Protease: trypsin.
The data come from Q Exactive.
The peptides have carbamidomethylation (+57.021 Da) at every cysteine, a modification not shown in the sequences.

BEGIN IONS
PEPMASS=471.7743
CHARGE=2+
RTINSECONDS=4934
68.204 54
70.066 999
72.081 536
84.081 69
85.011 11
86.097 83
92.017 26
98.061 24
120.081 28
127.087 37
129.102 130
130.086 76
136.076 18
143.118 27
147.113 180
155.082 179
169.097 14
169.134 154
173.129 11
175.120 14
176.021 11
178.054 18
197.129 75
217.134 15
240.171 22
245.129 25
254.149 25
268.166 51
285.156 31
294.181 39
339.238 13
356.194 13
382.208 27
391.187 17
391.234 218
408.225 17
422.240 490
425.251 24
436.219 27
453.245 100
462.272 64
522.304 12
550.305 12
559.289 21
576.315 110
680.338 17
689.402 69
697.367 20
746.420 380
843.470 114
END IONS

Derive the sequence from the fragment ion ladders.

Precursor m/z 471.7743, charge 2+, neutral mass 941.534 Da.

y fragments, read from the C-terminus, starting with one water and one proton (19.018):
y1 147.113: +128.095 = K
y2 294.181: +147.068 = F
y3 391.234: +97.053 = P
y4 462.272: +71.038 = A
y5 576.315: +114.043 = N
y6 689.402: +113.087 = L/I
y7 746.420: +57.018 = G
y8 843.470: +97.050 = P
The gap from the last y ion to the whole peptide (MH+) is 99.07, which corresponds to V

Here is the b series, read from the N-terminus and starting from a proton (1.007):
b2 197.129: +196.122 = tentatively P + V, order unknown
b3 254.149: +57.020 = G

Matched to VPGINAPFK, 941.533 Da calc. The masses do not tell L from I, so that choice is not read from the ladders.

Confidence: 99%
Fragment annotation:
mz,ion
70.066,imm. P
72.081,imm. V
84.081,imm. K-NH3
86.097,imm. L/I
120.081,imm. F
127.087,int PG-CO
129.102,y1-H2O
130.086,y1-NH3
147.113,y1
155.082,int PG
169.097,int AP
169.134,a2
197.129,b2
217.134,int PF-CO
245.129,int PF
254.149,b3
268.166,int PGI
285.156,int GIN
294.181,y2
356.194,int GINA
382.208,int PGIN
391.234,y3
422.240,y8++
453.245,int PGINA
462.272,y4
559.289,y5-NH3
576.315,y5
689.402,y6
746.420,y7
843.470,y8